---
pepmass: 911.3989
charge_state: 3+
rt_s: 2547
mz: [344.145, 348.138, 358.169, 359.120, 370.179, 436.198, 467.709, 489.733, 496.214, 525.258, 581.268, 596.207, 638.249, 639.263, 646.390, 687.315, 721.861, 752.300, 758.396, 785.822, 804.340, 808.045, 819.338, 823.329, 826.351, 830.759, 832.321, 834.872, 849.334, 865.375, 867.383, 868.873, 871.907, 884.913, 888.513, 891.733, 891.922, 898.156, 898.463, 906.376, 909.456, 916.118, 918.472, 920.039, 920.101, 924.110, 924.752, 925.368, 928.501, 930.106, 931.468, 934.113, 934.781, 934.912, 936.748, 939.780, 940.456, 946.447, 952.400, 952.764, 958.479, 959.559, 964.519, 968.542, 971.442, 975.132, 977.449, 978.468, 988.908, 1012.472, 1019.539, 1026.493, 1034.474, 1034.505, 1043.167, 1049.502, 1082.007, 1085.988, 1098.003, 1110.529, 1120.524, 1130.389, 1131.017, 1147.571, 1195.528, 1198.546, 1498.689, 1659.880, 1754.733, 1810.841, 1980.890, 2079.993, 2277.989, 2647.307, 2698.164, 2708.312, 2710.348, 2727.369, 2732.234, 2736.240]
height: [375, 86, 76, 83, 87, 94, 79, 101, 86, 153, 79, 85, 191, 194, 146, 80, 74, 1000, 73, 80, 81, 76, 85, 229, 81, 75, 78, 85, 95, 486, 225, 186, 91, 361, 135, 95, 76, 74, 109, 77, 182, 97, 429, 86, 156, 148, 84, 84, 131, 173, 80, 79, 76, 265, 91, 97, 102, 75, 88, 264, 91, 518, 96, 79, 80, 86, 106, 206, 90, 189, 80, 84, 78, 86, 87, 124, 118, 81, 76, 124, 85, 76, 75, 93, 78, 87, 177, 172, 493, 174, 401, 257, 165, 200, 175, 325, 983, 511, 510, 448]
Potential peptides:
- (ac)-ADDMSFNPTRDDFEALLNDSM(ox)GGR | fairly high
Modifications: acetylation on the N-terminus and oxidation on M21 | Share of listed intensity explained: 19% | Backbone bonds with an ion: 8 of 23 | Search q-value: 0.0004 | Protein: 30S ribosomal protein S1 (CCNA_03702, A0A0H3CCW5) | Precursor neutral mass: 2731.175 Da | Order not fixed by the main ion series: A1-S5, N7-E14, D19-S20, M21-R24
Annotation:
| m/z | ion |
|---|---|
| 436.20 | y4 |
| 638.25 | y6 |
| 752.30 | y7 |
| 865.38 | y8 |
| 978.47 | y9 |
| 489.73 | y9^2 |
| 1049.50 | y10 |
| 525.26 | y10^2 |
| 1012.47 | y18^2 |
| 1085.99 | y19^2 |
| 1980.89 | b17 |
| 581.27 | y11-17^2 |
| 946.45 | y17-18^2 |
| 1120.52 | y20-18^2 |

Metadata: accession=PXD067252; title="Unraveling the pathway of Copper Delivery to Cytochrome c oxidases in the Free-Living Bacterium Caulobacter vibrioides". Species: Caulobacter vibrioides NA1000. Recorded for this sample: strain: NA1000; material: whole cells. The protease used was trypsin. Mass spectrometer: timsTOF Pro.